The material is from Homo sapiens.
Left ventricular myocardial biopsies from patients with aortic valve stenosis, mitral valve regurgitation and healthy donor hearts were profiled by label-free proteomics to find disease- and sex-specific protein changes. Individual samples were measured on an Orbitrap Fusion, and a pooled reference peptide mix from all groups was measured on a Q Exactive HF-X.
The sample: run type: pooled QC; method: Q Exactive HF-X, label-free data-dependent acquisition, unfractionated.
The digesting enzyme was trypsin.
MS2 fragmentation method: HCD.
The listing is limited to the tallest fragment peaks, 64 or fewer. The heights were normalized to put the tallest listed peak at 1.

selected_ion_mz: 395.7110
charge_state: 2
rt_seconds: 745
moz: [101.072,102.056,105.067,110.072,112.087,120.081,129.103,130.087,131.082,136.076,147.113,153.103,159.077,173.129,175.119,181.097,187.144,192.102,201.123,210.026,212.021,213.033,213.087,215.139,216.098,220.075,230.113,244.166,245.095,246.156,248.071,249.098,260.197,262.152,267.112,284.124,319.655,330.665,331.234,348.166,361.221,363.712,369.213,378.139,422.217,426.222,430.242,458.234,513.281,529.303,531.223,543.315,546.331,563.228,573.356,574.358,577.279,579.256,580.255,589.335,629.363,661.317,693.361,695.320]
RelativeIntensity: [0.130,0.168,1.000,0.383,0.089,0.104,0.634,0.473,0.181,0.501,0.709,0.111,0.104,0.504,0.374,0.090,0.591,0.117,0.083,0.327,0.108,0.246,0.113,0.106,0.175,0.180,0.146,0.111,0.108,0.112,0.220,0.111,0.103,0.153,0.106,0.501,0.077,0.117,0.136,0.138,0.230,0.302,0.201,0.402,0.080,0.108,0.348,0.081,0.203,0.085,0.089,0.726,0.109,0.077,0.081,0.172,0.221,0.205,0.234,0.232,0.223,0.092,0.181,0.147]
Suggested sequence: PM(ox)QTGIK
Reliability: low
Measured neutral mass: 789.407 Da
Fragment assignments: 147.11 is y1, 129.10 is y1-H2O, 130.09 is y1-NH3, 363.71 is precursor-CH4SO(2+), 629.36 is y6-CH4SO, 693.36 is y6, 101.07 is Imm-Q, 245.10 is b2, 260.20 is y2, 181.10 is b2-CH4SO, 531.22 is b5, 529.30 is y5-NH3, 201.12 is y4-NH3(2+)